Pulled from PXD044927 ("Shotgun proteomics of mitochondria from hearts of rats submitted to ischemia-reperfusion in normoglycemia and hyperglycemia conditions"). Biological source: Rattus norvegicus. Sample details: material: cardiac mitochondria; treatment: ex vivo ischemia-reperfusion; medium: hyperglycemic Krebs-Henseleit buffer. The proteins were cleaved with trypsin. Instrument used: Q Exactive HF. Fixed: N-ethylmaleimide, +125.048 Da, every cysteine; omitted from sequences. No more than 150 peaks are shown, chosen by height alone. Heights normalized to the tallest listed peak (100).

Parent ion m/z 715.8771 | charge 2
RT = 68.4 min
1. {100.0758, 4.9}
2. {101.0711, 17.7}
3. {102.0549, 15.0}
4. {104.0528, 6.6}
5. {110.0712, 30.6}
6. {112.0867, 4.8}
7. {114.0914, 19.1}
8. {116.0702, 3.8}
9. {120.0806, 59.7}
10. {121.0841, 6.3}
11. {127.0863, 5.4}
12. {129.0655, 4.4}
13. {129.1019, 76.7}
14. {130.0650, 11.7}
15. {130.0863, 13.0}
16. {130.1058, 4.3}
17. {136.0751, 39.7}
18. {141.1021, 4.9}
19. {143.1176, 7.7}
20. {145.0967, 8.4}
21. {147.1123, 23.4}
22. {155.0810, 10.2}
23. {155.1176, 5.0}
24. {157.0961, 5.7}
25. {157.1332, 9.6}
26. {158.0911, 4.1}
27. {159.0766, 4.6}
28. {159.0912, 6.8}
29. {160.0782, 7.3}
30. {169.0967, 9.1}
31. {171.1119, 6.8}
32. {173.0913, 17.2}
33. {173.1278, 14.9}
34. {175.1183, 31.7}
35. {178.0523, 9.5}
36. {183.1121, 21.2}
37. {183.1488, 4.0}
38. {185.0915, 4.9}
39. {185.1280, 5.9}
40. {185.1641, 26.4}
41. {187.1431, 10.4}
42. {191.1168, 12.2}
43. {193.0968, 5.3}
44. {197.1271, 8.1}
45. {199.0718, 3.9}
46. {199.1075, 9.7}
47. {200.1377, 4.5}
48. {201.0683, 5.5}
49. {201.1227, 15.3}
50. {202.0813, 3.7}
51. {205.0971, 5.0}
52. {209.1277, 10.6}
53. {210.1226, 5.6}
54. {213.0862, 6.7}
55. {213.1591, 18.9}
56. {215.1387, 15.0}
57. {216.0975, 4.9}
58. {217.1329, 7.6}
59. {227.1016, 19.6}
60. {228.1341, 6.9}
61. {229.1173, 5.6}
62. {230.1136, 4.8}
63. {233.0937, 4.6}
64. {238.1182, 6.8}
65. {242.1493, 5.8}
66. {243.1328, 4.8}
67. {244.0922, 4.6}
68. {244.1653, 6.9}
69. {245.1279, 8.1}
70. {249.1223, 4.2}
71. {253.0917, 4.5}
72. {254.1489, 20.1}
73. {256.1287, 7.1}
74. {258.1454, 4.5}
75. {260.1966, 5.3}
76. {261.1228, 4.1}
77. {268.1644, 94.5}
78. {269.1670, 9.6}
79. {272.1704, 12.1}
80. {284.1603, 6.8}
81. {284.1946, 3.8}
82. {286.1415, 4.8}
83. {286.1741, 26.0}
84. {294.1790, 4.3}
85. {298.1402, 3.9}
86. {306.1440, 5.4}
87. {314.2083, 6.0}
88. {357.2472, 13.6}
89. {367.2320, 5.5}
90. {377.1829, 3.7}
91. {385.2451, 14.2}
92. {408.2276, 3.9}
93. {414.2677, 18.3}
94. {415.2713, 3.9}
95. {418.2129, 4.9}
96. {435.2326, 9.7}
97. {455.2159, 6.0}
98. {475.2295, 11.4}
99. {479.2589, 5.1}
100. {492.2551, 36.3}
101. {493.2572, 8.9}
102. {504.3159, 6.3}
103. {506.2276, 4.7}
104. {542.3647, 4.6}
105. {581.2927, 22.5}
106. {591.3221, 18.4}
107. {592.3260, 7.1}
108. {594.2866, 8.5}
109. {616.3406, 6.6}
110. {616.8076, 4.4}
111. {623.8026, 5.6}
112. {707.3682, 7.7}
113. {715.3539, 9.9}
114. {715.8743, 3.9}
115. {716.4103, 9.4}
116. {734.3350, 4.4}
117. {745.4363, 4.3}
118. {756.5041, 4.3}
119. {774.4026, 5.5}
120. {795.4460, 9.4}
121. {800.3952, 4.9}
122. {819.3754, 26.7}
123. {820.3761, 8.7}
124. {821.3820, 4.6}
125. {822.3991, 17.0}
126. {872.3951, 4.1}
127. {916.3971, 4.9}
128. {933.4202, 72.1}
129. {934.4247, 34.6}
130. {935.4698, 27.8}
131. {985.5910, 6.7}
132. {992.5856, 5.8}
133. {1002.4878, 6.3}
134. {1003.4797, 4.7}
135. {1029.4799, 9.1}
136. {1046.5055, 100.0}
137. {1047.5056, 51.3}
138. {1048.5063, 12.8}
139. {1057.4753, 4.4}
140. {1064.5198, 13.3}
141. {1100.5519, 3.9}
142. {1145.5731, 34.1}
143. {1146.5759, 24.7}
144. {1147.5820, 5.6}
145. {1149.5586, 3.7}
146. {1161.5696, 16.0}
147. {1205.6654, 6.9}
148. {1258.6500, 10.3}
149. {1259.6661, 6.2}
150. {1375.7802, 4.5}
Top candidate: ATLVLNCVGPYR
Reliability: confident
Modified residues: only the fixed ones | Formula: C64H103N17O18S | Calculated monoisotopic mass: 1429.7388 Da | Precursor error: +0.6 ppm | Explained intensity: 43% | Backbone bonds with an ion: 9 of 11 | Protein: Saccharopine dehydrogenase-like oxidoreductase (Sccpdh, Q6AY30) | Residues: 92-103 | Observed mass: 1429.740 Da
Peak labels: y8 1046.5055, b3-H2O 268.1644, y7 933.4202, y8 M+1 1047.5056, immonium Y 136.0751, y4 492.2551, y7 M+1 934.4247, y9 1145.5731, y1 175.1183, y6 819.3754, b3 286.1741, y9 M+1 1146.5759, internal VGP 254.1489, y5 591.3221, b2 173.0913, b4 385.2451, a4 357.2472, y8 M+2 1048.5063, y4-NH3 475.2295, y10 1258.6500, b2-H2O 155.0810, y3 435.2326, b3-H2O M+1 269.1670, y8-NH3 1029.4799, y4 M+1 493.2572, y6 M+1 820.3761, a2 145.0967, y5 M+1 592.3260, internal TLV 314.2083, y9 M+2 1147.5820, b4-H2O 367.2320, y7-NH3 916.3971, immonium R-NH3 112.0867, y6 M+2 821.3820, y1-NH3 158.0911, precursor²⁺ 715.8743